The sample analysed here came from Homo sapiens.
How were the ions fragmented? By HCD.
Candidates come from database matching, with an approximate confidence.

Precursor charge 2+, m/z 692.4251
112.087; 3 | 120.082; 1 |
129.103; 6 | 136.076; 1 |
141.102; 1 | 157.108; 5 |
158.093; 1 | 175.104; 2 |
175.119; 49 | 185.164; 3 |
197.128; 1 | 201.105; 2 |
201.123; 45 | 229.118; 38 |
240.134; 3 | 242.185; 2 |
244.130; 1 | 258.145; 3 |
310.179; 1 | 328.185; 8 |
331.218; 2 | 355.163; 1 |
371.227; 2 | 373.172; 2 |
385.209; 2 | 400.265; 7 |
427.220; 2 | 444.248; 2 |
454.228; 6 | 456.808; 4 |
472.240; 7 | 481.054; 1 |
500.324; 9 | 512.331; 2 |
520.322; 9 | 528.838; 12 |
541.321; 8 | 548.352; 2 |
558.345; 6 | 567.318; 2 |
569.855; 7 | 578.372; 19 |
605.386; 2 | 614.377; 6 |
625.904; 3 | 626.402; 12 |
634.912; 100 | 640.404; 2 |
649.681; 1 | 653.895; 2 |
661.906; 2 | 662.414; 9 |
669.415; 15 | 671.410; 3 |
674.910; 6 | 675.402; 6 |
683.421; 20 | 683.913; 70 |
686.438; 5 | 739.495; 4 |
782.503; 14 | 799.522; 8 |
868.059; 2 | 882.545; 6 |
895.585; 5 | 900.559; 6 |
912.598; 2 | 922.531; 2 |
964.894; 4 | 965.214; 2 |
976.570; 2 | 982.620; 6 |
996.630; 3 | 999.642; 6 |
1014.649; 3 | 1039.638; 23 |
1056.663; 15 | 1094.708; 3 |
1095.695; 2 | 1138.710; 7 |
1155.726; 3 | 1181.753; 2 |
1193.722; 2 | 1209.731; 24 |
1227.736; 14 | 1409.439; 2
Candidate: DLVGSILKNLRR (0.99)
Precursor mass error: -0.1 ppm | Protein match: L-lactate dehydrogenase C chain (LDHC, P07864) | Organism: Homo sapiens | Observed mass: 1382.836 Da
Assigned peaks: 634.912: y11++, 683.913: p-NH3++, 175.119: y1, 201.123: a2, 229.118: b2, 1209.731: b11, 1039.638: y9-NH3, 683.421: p-H2O++, 578.372: y10++, 669.415: y5-NH3, 1056.663: y9, 782.503: y6-NH3, 626.402: y11-NH3++, 528.838: y9++, 520.322: y9-NH3++, 500.324: y8++, 799.522: y6, 328.185: b3, 541.321: y4-NH3, 400.265: y6++, 569.855: y10-NH3++, 1138.710: y10-NH3, 472.240: b5, 999.642: y8, 982.620: y8-NH3, 558.345: y4, 454.228: b5-H2O, 686.438: y5, 895.585: y7-NH3, 157.108: y1-H2O, 456.808: y7++, 240.134: GSI-H2O internal, 112.087: imm(R-NH3), 625.904: y11-H2O++, 1155.726: y10, 258.145: GSI internal, 385.209: b4, 512.331: KNLR internal, 912.598: y7, 922.531: b9-H2O, 567.318: b6-H2O, 242.185: LK internal, 371.227: GSIL internal, 444.248: a5, 331.218: y2, 310.179: b3-H2O, 158.093: y1-NH3, 244.130: VGS internal